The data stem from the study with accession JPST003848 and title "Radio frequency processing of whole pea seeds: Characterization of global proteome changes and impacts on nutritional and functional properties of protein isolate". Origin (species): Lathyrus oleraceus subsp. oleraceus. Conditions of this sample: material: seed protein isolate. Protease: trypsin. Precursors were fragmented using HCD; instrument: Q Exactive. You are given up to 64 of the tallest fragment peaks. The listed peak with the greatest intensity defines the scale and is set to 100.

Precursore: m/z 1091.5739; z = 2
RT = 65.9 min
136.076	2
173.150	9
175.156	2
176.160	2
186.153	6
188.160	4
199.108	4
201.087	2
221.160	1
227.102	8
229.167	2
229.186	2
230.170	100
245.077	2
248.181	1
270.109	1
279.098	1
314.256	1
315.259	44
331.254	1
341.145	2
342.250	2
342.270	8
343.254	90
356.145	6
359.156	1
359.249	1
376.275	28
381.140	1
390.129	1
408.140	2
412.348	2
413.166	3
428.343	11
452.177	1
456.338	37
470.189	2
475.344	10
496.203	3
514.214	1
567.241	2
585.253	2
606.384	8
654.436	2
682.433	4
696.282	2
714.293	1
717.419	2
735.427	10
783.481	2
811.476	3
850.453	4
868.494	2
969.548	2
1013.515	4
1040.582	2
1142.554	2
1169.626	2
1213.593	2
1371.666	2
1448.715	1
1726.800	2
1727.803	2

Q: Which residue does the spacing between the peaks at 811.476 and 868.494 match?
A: Peak-to-peak difference 57.018; matches glycine (G), residue mass 57.021.

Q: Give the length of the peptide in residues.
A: The peptide is 15 residues long.

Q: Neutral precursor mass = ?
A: Evaluating 2 × (m/z − 1.00728) gives 2181.133 Da.

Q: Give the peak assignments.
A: 136.08 is Y immonium; 199.11 is int. PE-28; 201.09 is int. AE; 227.10 is int. PE; 230.17 is cleaved tag; 245.08 is int. DE; 279.10 is int. YD; 315.26 is a1; 343.25 is b1; 356.15 is int. PEE; 359.16 is int. EGTA; 359.25 is y1-17; 376.28 is y1; 390.13 is int. EYD-18; 408.14 is int. EYD; 413.17 is int. PEEG; 428.34 is a2; 456.34 is b2; 475.34 is y2; 514.21 is int. PEEGT; 585.25 is int. PEEGTA; 606.38 is y3; 654.44 is a4; 682.43 is b4; 717.42 is y4-18; 735.43 is y4; 783.48 is a5; 811.48 is b5; 850.45 is y5; 868.49 is b6; 969.55 is b7; 1013.52 is y6; 1040.58 is b8; 1142.55 is y7; 1169.63 is b9; 1213.59 is y8; 1371.67 is y10; 1726.80 is y13; 1727.80 is y13+i

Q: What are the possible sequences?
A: (tmt)-LLPEEGTAEYDEMVK(tmt) [very high, 99%]